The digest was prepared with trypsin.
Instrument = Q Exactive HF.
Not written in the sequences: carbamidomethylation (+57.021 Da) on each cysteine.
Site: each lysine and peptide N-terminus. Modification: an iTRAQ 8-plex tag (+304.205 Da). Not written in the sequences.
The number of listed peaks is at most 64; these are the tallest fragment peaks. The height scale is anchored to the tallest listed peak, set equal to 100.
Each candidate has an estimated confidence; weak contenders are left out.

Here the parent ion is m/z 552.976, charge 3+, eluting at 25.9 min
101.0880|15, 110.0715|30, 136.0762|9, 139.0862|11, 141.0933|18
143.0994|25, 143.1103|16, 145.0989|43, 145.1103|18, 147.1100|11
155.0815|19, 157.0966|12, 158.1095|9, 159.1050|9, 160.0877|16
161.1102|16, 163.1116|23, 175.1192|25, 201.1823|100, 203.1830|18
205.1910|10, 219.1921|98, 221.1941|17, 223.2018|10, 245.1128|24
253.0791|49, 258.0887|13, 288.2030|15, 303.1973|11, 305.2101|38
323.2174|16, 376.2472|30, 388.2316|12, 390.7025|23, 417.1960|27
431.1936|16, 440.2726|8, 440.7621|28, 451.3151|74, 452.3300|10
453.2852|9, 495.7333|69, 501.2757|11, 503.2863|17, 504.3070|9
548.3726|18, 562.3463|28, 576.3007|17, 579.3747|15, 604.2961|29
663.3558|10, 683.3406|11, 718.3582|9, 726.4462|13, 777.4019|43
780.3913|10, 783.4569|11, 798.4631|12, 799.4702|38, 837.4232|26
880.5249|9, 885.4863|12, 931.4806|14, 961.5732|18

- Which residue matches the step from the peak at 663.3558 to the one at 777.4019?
  Subtraction gives 114.0461, which matches the residue mass of asparagine (N) (114.0429).

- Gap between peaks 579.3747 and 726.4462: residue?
  The peaks are 147.0715 apart, matching phenylalanine (F) with residue mass 147.0684.

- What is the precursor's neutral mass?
  With 1.00728 as the proton mass, (m/z − 1.00728) × 3 = 1655.906 Da.

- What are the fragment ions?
  m/z 305.2101: intact tag
m/z 376.2472: b1
m/z 440.7621: y5^2+
m/z 451.3151: y1
m/z 562.3463: y2-NH3
m/z 579.3747: y2
m/z 663.3558: b4
m/z 726.4462: y3
m/z 777.4019: b5
m/z 783.4569: y4
m/z 880.5249: y5
m/z 931.4806: b7

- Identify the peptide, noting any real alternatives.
  AGETNPGFQK, 99%

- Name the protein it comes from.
  Putative G-protein coupled receptor Mth2-like (C7M84_023942, A0A3R7NBS9), residues 162 to 171.

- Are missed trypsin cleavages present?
  No, none.

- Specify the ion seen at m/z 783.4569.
  m/z 783.4569: y4, the last 4 residues (GFQK), charge 1+.

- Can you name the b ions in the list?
  b1, b4, b5 and b7.